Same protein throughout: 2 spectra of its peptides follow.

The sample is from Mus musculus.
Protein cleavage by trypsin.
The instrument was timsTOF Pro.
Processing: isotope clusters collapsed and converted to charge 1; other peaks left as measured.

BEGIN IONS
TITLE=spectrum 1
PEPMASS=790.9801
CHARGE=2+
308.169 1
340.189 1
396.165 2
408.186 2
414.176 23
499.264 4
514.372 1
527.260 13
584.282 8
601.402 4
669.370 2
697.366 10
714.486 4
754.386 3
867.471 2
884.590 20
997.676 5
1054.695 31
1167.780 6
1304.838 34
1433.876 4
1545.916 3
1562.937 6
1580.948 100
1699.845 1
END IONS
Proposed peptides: {"FEHIGIGLLSLLLR": 0.99}
Ions assigned: 308.169 -> internal HIG | 396.165 -> b3-H2O+ | 414.176 -> b3+ | 499.264 -> a4+ | 514.372 -> y4+ | 527.260 -> b4+ | 584.282 -> b5+ | 601.402 -> y5+ | 669.370 -> a6+ | 697.366 -> b6+ | 714.486 -> y6+ | 754.386 -> b7+ | 867.471 -> b8+ | 884.590 -> y8+ | 997.676 -> y9+ | 1054.695 -> y10+ | 1167.780 -> y11+ | 1304.838 -> y12+ | 1433.876 -> y13+ | 1580.948 -> p+

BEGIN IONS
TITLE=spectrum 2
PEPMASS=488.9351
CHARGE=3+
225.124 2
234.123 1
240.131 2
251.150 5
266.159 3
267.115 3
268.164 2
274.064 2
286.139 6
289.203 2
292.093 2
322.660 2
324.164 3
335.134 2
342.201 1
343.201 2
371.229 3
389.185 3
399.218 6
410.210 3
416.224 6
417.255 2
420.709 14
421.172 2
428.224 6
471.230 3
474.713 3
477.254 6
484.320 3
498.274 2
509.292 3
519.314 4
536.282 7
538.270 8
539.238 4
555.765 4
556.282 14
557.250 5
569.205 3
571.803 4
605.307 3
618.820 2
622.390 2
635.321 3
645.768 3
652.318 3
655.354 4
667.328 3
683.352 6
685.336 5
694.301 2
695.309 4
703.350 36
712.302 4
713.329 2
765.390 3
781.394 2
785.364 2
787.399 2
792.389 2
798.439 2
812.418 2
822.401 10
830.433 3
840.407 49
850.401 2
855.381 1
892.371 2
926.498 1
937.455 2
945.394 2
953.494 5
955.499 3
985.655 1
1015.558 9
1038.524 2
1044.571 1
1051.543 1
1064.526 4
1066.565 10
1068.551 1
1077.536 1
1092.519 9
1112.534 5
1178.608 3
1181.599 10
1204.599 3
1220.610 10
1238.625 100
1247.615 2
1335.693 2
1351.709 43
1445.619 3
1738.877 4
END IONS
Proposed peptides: {"IIGDLLHFQGSHK": 0.99}
Ions assigned: 251.150 -> internal LH | 266.159 -> y2-H2O+ | 286.139 -> internal IGD | 342.201 -> internal DLL | 371.229 -> a4+ | 399.218 -> b4+ | 410.210 -> y4-H2O+ | 420.709 -> y7++ | 428.224 -> y4+ | 477.254 -> y8++ | 538.270 -> y5-H2O+ | 556.282 -> y5+ | 685.336 -> y6-H2O+ | 703.350 -> y6+ | 822.401 -> y7-H2O+ | 840.407 -> y7+ | 953.494 -> y8+ | 1181.599 -> y10+ | 1220.610 -> y11-H2O+ | 1238.625 -> y11+ | 1351.709 -> y12+

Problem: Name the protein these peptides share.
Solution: Proteasome activator complex subunit 4 (Psme4, Q5SSW2).